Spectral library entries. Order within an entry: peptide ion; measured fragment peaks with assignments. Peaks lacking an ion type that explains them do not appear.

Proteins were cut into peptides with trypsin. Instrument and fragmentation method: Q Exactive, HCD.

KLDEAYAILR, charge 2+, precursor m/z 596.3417
84.081  100 [Imm-K-NH3]
86.097  81 [Imm-L/I]
136.076  42 [Imm-Y]
950.493  41 [y8+]
1063.577  27 [y9+]
175.119  23 [y1+]
835.466  18 [y7+]
706.424  14 [y6+]
88.040  11 [Imm-D]
635.387  11 [y5+]
84.045  10 [Imm-E-H2O]
101.108  9 [a1+]
P(correct): 0.99

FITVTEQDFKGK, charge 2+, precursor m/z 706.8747
233.165  100 [a2+]
120.081  70 [Imm-F]
129.102  41 [y1-H2O+]
479.298  37 [y4+]
261.160  35 [b2+]
1152.591  34 [y10+]
952.474  32 [y8+]
173.128  26 [int(TV-CO)]
344.197  24 [b3-H2O+]
204.134  18 [y2+]
594.325  16 [y5+]
201.123  16 [int(TV)]
362.207  14 [b3+]
1051.544  14 [y9+]
332.229  13 [y3+]
147.113  10 [y1+]
215.139  9 [int(IT)]
276.170  9 [int(FK)]
851.430  8 [y7+]
576.799  7 [y10++]
722.382  6 [y6+]
130.086  5 [y1-NH3+]
476.740  5 [y8++]
443.265  5 [b4-H2O+]
231.098  5 [int(TE)]
704.372  4 [y6-H2O+]
934.460  4 [b8+]
314.218  4 [y3-H2O+]
1134.575  4 [y10-H2O+]
567.792  3 [y10-H2O++]
P(correct): 0.99

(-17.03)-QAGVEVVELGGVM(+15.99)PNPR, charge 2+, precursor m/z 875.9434
468.208  100 [b5+]
339.166  84 [b4+]
311.171  80 [a4+]
567.276  60 [b6+]
843.413  49 [y8+]
779.414  48 [y8-CH4SO+]
483.267  34 [y4+]
1085.538  30 [y10+]
1120.610  30 [y11-CH4SO+]
1021.542  27 [y10-CH4SO+]
1184.609  25 [y11+]
666.344  24 [b7+]
129.102  23 [int(GV-CO)]
892.499  22 [y9-CH4SO+]
956.498  21 [y9+]
630.302  18 [y5+]
786.391  18 [y7+]
229.118  17 [int(VE)]
272.171  16 [y2+]
722.393  14 [y7-CH4SO+]
286.139  13 [int(GVE)]
539.282  13 [a6+]
328.186  9 [int(VEV)]
566.304  8 [y5-CH4SO+]
549.268  8 [b6-H2O+]
1219.679  8 [y12-CH4SO+]
1283.680  8 [y12+]
175.119  7 [y1+]
201.123  7 [int(VE-CO)]
157.097  6 [int(GV)]
795.388  6 [b8+]
199.144  6 [int(VV)]
255.144  6 [y2-NH3+]
171.149  5 [int(VV-CO)]
P(correct): 0.99

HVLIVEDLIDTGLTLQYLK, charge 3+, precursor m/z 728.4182
806.440  100 [b7+]
919.524  48 [b8+]
562.371  36 [b5+]
1151.627  35 [y10+]
237.134  29 [b2+]
765.451  29 [y6+]
463.302  24 [b4+]
935.554  22 [y8+]
1036.601  21 [y9+]
215.139  20 [int(LT)]
664.403  19 [y5+]
350.219  12 [b3+]
551.319  12 [y4+]
229.118  12 [int(VE)]
332.208  11 [b3-H2O+]
201.123  11 [int(VE-CO)]
245.077  11 [int(ED)]
423.260  10 [y3+]
242.150  9 [int(LQ)]
260.197  8 [y2+]
1133.618  8 [y10-H2O+]
197.129  8 [int(LT-H2O)]
342.202  8 [int(IVE)]
209.140  7 [a2+]
213.160  7 [int(VL)]
691.413  7 [b6+]
185.165  7 [int(VL-CO)]
P(correct): 0.99

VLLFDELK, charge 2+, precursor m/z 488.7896
86.097  100 [Imm-L/I]
72.081  52 [Imm-V]
185.165  41 [a2+]
84.081  23 [Imm-K-NH3]
120.081  21 [Imm-F]
215.139  20 [int(EL-CO)]
147.113  19 [y1+]
764.418  15 [y6+]
213.160  14 [b2+]
129.102  12 [y1-H2O+]
102.055  11 [Imm-E]
130.086  11 [y1-NH3+]
84.045  10 [Imm-E-H2O]
260.197  9 [y2+]
651.336  9 [y5+]
505.229  5 [int(LFDE)]
392.145  5 [int(FDE)]
243.134  4 [int(EL)]
504.266  4 [y4+]
376.186  3 [int(LFD)]
877.499  3 [y7+]
245.077  3 [int(DE)]
P(correct): 0.99